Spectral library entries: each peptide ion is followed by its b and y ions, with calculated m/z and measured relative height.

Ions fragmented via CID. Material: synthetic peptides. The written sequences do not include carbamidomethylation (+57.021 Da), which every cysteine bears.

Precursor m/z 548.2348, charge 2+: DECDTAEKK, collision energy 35
peak_mz=245.0768 | intensity=16.6 | id=b2
peak_mz=275.2078 | intensity=42.0 | id=y2
peak_mz=288.6712 | intensity=7.8 | id=y5++
peak_mz=404.2504 | intensity=34.4 | id=y3
peak_mz=405.1075 | intensity=10.0 | id=b3
peak_mz=426.2000 | intensity=100.0 | id=y7++
peak_mz=475.1820 | intensity=10.6 | id=b8++
peak_mz=475.2875 | intensity=10.6 | id=y4
peak_mz=490.7213 | intensity=87.5 | id=y8++
peak_mz=520.1344 | intensity=75.5 | id=b4
peak_mz=576.3351 | intensity=68.5 | id=y5
peak_mz=621.1821 | intensity=39.6 | id=b5
peak_mz=691.3621 | intensity=41.2 | id=y6
peak_mz=692.2192 | intensity=13.9 | id=b6
peak_mz=821.2618 | intensity=31.9 | id=b7
peak_mz=851.3928 | intensity=56.3 | id=y7
peak_mz=980.4354 | intensity=6.7 | id=y8

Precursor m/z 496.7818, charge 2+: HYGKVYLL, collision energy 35
peak_mz=245.1860 | intensity=11.9 | id=y2
peak_mz=293.1608 | intensity=0.7 | id=b5++
peak_mz=301.1295 | intensity=53.2 | id=b2
peak_mz=318.2100 | intensity=0.1 | id=y5++
peak_mz=358.1510 | intensity=1.7 | id=b3
peak_mz=374.6925 | intensity=9.8 | id=b6++
peak_mz=408.2493 | intensity=4.4 | id=y3
peak_mz=428.2524 | intensity=0.5 | id=y7++
peak_mz=431.2345 | intensity=100.0 | id=b7++
peak_mz=486.2459 | intensity=8.5 | id=b4
peak_mz=507.3177 | intensity=0.7 | id=y4
peak_mz=585.3143 | intensity=13.9 | id=b5
peak_mz=635.4127 | intensity=1.5 | id=y5
peak_mz=692.4341 | intensity=57.4 | id=y6
peak_mz=748.3777 | intensity=20.6 | id=b6
peak_mz=855.4974 | intensity=36.8 | id=y7
peak_mz=861.4617 | intensity=5.3 | id=b7

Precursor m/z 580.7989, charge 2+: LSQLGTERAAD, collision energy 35
peak_mz=201.1234 | intensity=27.0 | id=b2
peak_mz=205.0819 | intensity=2.3 | id=y2
peak_mz=276.1190 | intensity=1.5 | id=y3
peak_mz=281.1350 | intensity=1.2 | id=y5++
peak_mz=329.1819 | intensity=14.5 | id=b3
peak_mz=360.1696 | intensity=1.1 | id=y7++
peak_mz=432.2201 | intensity=9.5 | id=y4
peak_mz=442.2660 | intensity=15.4 | id=b4
peak_mz=443.2431 | intensity=4.5 | id=b8++
peak_mz=478.7616 | intensity=8.1 | id=b9++
peak_mz=480.7409 | intensity=51.3 | id=y9++
peak_mz=499.2875 | intensity=8.3 | id=b5
peak_mz=514.2802 | intensity=41.4 | id=b10++
peak_mz=524.2569 | intensity=24.0 | id=y10++
peak_mz=561.2627 | intensity=10.9 | id=y5
peak_mz=600.3351 | intensity=0.8 | id=b6
peak_mz=662.3104 | intensity=12.6 | id=y6
peak_mz=719.3318 | intensity=83.2 | id=y7
peak_mz=729.3777 | intensity=2.8 | id=b7
peak_mz=832.4159 | intensity=47.4 | id=y8
peak_mz=885.4789 | intensity=4.5 | id=b8
peak_mz=956.5160 | intensity=7.1 | id=b9
peak_mz=960.4745 | intensity=100.0 | id=y9
peak_mz=1027.5531 | intensity=1.4 | id=b10
peak_mz=1047.5065 | intensity=22.4 | id=y10

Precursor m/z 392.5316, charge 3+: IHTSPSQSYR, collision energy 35
peak_mz=126.0788 | intensity=0.3 | id=b2++
peak_mz=175.1190 | intensity=2.7 | id=y1
peak_mz=213.1108 | intensity=3.6 | id=y3++
peak_mz=220.1186 | intensity=0.2 | id=b4++
peak_mz=251.1503 | intensity=10.3 | id=b2
peak_mz=268.6450 | intensity=18.8 | id=b5++
peak_mz=277.1401 | intensity=31.8 | id=y4++
peak_mz=312.1610 | intensity=67.2 | id=b6++
peak_mz=320.6561 | intensity=6.0 | id=y5++
peak_mz=338.1823 | intensity=16.1 | id=y2
peak_mz=352.1979 | intensity=4.3 | id=b3
peak_mz=369.1825 | intensity=7.9 | id=y6++
peak_mz=376.1903 | intensity=81.9 | id=b7++
peak_mz=412.6985 | intensity=3.4 | id=y7++
peak_mz=419.7063 | intensity=16.3 | id=b8++
peak_mz=425.2143 | intensity=100.0 | id=y3
peak_mz=439.2299 | intensity=8.6 | id=b4
peak_mz=501.2380 | intensity=2.1 | id=b9++
peak_mz=531.7518 | intensity=7.0 | id=y9++
peak_mz=536.2827 | intensity=9.3 | id=b5
peak_mz=553.2729 | intensity=50.3 | id=y4
peak_mz=623.3148 | intensity=19.5 | id=b6
peak_mz=640.3049 | intensity=3.7 | id=y5
peak_mz=751.3734 | intensity=1.7 | id=b7